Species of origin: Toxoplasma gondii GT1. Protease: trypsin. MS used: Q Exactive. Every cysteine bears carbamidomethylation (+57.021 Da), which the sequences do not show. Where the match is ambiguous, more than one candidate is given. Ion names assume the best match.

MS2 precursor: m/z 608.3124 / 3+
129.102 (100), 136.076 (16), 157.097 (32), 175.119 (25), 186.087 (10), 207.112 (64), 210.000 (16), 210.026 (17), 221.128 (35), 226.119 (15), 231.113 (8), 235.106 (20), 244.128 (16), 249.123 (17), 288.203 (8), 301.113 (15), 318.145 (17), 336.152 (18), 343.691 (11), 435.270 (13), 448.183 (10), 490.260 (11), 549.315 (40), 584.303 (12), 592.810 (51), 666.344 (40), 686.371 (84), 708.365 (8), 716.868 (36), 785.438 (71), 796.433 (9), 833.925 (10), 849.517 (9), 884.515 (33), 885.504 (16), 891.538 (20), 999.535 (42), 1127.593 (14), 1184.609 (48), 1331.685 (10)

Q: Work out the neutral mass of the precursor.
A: Neutral mass = 3 × (m/z − 1.00728) = 1821.915 Da.

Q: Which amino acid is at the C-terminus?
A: Arginine, symbol R.

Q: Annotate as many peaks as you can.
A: {"y1 +R": 175.119, "y2 +L": 288.203, "y3 +F": 435.270, "y4 +N": 549.315, "y5 +H": 686.371, "y5^2+": 343.691, "y6 +V": 785.438, "y7 +V": 884.515, "y8 +D": 999.535, "y9 +Q": 1127.593, "y10 +G": 1184.609, "y10^2+": 592.810, "y11 +F": 1331.685, "y11^2+": 666.344, "y12^2+ +T": 716.868, "y14^2+ +SF": 833.925, "b2 +GV": 157.097, "b3 +S": 244.128, "y10-NH3^2+": 584.303, "y12-NH3^2+": 708.365, "b3-H2O": 226.119, "a2": 129.102, "internal GQ": 186.087, "internal SF-CO": 207.112, "internal FT-CO": 221.128, "internal FT-H2O": 231.113, "internal SF": 235.106, "internal FT": 249.123, "internal GQD": 301.113, "internal SFT-H2O": 318.145, "internal SFT": 336.152, "internal FGQD": 448.183}

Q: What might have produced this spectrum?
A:
- GVSFTFGQDVVHNFLR	confident

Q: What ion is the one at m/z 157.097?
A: mz=157.097; ion=b2; description=the first 2 residues (GV), charge 1+